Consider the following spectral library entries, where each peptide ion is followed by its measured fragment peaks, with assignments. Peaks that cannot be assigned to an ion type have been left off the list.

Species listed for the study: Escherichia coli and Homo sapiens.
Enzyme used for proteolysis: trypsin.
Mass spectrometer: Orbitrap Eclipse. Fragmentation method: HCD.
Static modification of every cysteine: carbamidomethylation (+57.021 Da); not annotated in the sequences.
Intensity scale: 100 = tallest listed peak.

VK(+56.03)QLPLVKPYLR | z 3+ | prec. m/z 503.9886
1098.701 7.8% = y9
985.617 84.7% = y8
888.565 10.6% = y7
775.482 30.1% = y6
735.475 8.6% = b6
705.945 26.2% = y11(2+)
676.414 38.0% = y5
622.392 5.1% = b5
613.885 24.2% = y10(2+)
549.855 20.2% = y9(2+)
548.319 100.0% = y4
531.293 4.7% = y4-NH3
525.340 19.6% = b4
493.313 81.1% = y8(2+)
470.966 16.3% = y11(3+)
451.266 3.7% = y3
444.787 3.8% = y7(2+)
438.308 3.8% = internal PLVK
426.271 13.9% = internal K(+56.03)QL
412.255 21.2% = b3
338.711 6.7% = y5(2+)
313.187 20.6% = internal K(+56.03)Q
310.212 8.9% = internal PLV
288.203 6.0% = y2
284.197 34.3% = b2
274.663 8.8% = y4(2+)
267.170 7.8% = b2-NH3
242.150 9.1% = internal QL
228.171 6.5% = internal VK
214.155 23.6% = internal QL-CO
211.144 15.5% = internal LP
183.149 11.4% = internal LP-CO
175.119 17.3% = y1
136.076 5.7% = imm Y
Probability: 90%

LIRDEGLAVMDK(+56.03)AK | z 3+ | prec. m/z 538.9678
967.555 15.0% = b9
939.559 4.5% = a9
868.487 73.7% = b8
840.493 19.9% = a8
818.443 24.7% = y7
797.451 48.0% = b7
769.456 20.0% = a7
747.406 41.0% = y6
684.367 49.3% = b6
656.373 5.0% = a6
648.338 100.0% = y5
627.345 5.8% = b5
517.302 43.4% = y4
502.232 6.9% = internal MDK(+56.03)A
431.196 13.7% = internal MDK(+56.03)
402.271 16.0% = y3
374.207 5.6% = y6(2+)
371.192 4.7% = internal DK(+56.03)A
324.673 6.5% = y5(2+)
300.155 6.5% = internal DK(+56.03)
218.150 6.7% = y2
201.123 14.7% = y2-NH3
171.113 6.0% = internal GL
147.113 8.6% = y1
143.118 13.9% = internal GL-CO
129.102 11.2% = y1-H2O
104.053 4.8% = imm M
Probability: 90%

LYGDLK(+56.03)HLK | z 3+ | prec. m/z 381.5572
866.509 11.9% = y7
809.487 4.2% = y6
694.461 7.5% = y5
581.377 13.5% = y4
550.298 2.4% = internal DLK(+56.03)H
515.291 2.5% = y8(2+)
435.272 9.3% = internal LK(+56.03)H
433.759 7.5% = y7(2+)
405.248 3.1% = y6(2+)
397.256 16.6% = y3
347.734 6.2% = y5(2+)
336.119 6.0% = internal YGD
260.197 7.5% = y2
249.160 11.5% = a2
147.113 27.2% = y1
136.076 100.0% = imm Y
130.086 16.4% = y1-NH3
129.102 14.7% = y1-H2O
110.071 12.5% = imm H
86.096 31.4% = imm L/I
84.081 12.4% = imm K-NH3
Probability: 90%